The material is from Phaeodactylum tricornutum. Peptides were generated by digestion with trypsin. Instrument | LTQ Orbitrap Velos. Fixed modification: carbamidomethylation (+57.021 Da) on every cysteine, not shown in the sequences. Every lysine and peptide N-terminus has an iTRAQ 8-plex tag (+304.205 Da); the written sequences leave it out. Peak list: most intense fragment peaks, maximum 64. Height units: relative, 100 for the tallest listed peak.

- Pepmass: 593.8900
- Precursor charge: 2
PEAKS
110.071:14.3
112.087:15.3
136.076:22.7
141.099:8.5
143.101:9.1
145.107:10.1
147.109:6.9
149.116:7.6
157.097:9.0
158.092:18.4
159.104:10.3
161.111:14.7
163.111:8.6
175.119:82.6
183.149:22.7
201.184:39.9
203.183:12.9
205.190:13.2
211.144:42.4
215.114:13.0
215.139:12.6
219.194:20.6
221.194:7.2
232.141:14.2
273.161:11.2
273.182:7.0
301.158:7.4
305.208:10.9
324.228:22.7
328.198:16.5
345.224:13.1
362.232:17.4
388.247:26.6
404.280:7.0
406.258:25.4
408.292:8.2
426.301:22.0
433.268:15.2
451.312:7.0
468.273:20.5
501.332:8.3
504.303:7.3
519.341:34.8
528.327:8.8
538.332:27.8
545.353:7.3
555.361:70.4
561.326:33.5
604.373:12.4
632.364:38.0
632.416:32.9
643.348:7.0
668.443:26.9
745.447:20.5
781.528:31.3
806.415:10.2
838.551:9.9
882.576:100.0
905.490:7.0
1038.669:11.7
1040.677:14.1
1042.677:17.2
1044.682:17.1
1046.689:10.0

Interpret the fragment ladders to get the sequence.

With m/z 593.8900 and charge 2+, the precursor has a neutral mass of 1185.765 Da.

The y series goes from the C-terminus, and its starting value is water plus a proton (19.018):
y1 175.119: +156.101 = R
y2 232.141: +57.022 = G
y3 345.224: +113.083 = L/I
y5 555.361: +210.137 = a gap that could be L/I + P
y6 668.443: +113.082 = L/I
y7 781.528: +113.085 = L/I
From the last y ion to the intact peptide (MH+): 405.24 = T with the terminal +304.21

The b-ion series, read from the N-terminus, with a start of 1.007 (one proton):
b1 406.258: +405.251 = T with the terminal +304.21
b2 519.341: +113.083 = L/I

Partial sequence: TLL[gap 210.137]LGR. Leu and Ile weigh the same, so both are written L.

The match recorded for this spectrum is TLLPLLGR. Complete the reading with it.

Gap 210.137 -> PL (210.137)
Calculated mass 1185.775 Da; observed 1185.765 Da.

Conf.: 0.99
Identified fragments: [(175.119, "y1"), (555.361, "y5"), (519.341, "b2"), (781.528, "y7"), (538.332, "y5-NH3"), (668.443, "y6"), (406.258, "b1"), (324.228, "internal LLP"), (158.092, "y1-NH3"), (328.198, "y3-NH3"), (112.087, "imm(R-NH3)"), (232.141, "y2"), (345.224, "y3"), (215.114, "y2-NH3"), (501.332, "b2-H2O")]